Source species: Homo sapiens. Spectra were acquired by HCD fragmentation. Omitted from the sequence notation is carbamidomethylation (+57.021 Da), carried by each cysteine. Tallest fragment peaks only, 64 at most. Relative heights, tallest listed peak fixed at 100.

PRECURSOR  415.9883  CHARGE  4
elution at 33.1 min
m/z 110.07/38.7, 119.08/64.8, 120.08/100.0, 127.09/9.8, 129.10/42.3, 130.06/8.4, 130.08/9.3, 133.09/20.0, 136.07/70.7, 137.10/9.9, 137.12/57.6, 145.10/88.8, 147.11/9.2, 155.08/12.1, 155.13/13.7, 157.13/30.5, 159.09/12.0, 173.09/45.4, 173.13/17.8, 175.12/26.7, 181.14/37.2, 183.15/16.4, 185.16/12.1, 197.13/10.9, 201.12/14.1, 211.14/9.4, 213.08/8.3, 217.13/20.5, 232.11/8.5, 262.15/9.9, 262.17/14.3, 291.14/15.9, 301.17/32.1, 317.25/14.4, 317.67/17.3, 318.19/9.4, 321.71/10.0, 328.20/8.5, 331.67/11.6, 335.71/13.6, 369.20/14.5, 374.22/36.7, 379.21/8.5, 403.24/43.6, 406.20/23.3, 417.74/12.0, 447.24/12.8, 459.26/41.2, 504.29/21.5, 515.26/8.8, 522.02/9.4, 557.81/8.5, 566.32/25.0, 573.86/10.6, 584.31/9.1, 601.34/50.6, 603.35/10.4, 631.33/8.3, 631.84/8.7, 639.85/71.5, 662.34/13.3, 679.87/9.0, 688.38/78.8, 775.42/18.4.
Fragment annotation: 120.08 is imm F; 145.10 is a2; 155.08 is b2-H2O; 173.09 is b2; 175.12 is y1; 183.15 is int. LP-CO; 211.14 is int. LP; 262.15 is y2; 301.17 is y5++; 459.26 is y11+++; 504.29 is y4; 557.81 is y9-NH3++; 566.32 is y9++; 584.31 is y5-NH3; 601.34 is y5; 631.33 is y10-NH3++; 631.84 is y10-NH3++ iso1; 639.85 is y10++; 662.34 is int. PFNRF; 679.87 is y11-NH3++; 688.38 is y11++; 775.42 is int. PFNRFL
Assignment: TALPFNRFLPNKSR
Estimated probability: 99%
Lower-ranked matches: none
Modifications: none | Monoisotopic mass: 1659.9209 Da | Error: +1.9 ppm | Intensity explained: 46% | Protein match: LIM domain only protein 7 (LMO7, Q8WWI1) | Location: 306-319 | Taxon: Homo sapiens | Observed mass: 1659.924 Da | Order not fixed by the main ion series: T1-A2, N6-L9, N11-K12